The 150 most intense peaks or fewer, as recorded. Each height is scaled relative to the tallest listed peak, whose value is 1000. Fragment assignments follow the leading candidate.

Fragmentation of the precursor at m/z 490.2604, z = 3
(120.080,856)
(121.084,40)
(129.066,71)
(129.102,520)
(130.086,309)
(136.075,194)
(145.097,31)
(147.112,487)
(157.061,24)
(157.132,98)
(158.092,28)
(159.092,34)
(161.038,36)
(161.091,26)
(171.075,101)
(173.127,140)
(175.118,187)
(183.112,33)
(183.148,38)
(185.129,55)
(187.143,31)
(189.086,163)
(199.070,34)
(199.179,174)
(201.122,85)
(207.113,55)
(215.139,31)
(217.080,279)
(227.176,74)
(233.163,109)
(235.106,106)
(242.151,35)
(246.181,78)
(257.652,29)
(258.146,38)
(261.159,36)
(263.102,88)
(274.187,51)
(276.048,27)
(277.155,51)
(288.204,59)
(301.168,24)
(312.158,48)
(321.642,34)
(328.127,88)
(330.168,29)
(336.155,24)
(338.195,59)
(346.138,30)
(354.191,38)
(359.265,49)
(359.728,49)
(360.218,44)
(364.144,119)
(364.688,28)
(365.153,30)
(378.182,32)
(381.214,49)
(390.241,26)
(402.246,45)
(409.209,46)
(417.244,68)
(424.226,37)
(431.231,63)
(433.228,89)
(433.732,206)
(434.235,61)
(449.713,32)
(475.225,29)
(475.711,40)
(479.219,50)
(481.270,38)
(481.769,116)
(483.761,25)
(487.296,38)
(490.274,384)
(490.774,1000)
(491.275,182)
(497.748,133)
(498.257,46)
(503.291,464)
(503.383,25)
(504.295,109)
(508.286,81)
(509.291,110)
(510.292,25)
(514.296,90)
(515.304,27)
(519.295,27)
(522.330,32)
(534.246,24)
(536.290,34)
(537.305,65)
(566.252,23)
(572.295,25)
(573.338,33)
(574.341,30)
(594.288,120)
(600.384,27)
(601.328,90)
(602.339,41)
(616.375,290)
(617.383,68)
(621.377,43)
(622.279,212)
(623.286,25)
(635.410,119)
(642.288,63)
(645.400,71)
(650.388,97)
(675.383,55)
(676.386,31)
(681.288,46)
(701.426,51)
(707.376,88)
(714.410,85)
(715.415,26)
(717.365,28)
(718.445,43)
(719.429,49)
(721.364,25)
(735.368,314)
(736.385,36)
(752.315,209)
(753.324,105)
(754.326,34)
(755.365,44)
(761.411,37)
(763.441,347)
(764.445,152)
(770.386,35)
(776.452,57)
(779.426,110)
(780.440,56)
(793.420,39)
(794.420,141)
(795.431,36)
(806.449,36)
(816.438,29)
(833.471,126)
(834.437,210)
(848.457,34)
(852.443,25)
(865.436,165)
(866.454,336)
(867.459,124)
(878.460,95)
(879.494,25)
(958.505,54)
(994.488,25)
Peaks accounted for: 175.118 [y1]; 288.204 [y2]; 417.244 [y3]; 514.296 [y4]; 257.652 [y4^2]; 601.328 [y5]; 301.168 [y5^2]; 714.410 [y6]; 479.219 [b4]; 642.288 [b5]; 321.642 [b5^2]; 755.365 [b6]; 378.182 [b6^2]; 158.092 [y1-NH3]; 120.080 [Imm-F]; 136.075 [Imm-Y]; 121.084 [Imm-F+i]; 515.304 [y4+i]; 715.415 [y6+i]
Possible sequences:
- FHGHYLISPEIR | 99%
Elemental formula: C69H101N19O17
Error: -2.0 ppm
Bonds covered: 8 of 11
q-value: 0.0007
Neutral mass: 1467.759 Da

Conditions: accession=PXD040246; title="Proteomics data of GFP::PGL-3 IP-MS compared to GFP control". Sample source (organism): Caenorhabditis elegans. Embryo extracts incubated with GFP-Trap beads, washed, boiled in SDS buffer, SDS-PAGE and in-gel digestion; nanoLC (C18, 73-min gradient) on Orbitrap Exploris 480 with FAIMS Pro (CV -45/-65), DDA, label-free quantification. Experimental condition: material: embryos; treatment: heat stress (26 °C); extract: GFP-Trap immunoprecipitation. The protease here was trypsin. Run on Orbitrap Exploris 480, fragmented with HCD.